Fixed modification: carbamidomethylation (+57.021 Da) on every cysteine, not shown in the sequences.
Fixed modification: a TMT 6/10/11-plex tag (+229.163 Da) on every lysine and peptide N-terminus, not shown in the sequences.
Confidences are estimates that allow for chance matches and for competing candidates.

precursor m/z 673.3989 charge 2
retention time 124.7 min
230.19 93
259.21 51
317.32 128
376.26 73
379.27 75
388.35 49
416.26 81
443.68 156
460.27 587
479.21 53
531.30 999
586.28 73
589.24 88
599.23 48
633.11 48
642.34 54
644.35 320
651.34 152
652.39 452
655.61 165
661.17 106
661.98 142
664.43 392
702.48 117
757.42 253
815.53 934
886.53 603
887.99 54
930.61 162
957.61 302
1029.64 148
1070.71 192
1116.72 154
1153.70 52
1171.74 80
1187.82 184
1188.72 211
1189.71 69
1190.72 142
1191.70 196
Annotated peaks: 460.27 [y4]; 589.24 [y5 +E]; 702.48 [y6 +I]; 815.53 [y7 +I]; 930.61 [y8 +D]; 1029.64 [y9 +V]; 317.32 [b1 +S]; 416.26 [b2 +V]; 531.30 [b3 +D]; 644.35 [b4 +I]; 757.42 [b5 +I]; 886.53 [b6 +E]; 957.61 [b7 +A]; 1070.71 [b8 +L]; 1171.74 [b9 +T]; 259.21 [y2-NH3]; 1153.70 [b9-H2O]; 388.35 [a2]; 664.43 [parent-H2O²⁺]
Shortlist:
1) SVDIIEALTR | near certain, 99%
Theoretical neutral mass: 1344.7816 Da; Error: +1.2 ppm; Backbone bonds with an ion: 9 of 9; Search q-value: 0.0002; Species: Paratrimastix pyriformis; Observed mass: 1344.783 Da

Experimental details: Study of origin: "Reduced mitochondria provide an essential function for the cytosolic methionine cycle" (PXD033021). The sample was prepared from Paratrimastix pyriformis. Sample conditions: material: cells; tmt channels: differential centrifugation subcellular fractions (LOPIT). The digest was prepared with trypsin. Recorded with CID fragmentation (instrument: Orbitrap Fusion). Low-resolution MS/MS; allow 0.5 m/z on fragment masses.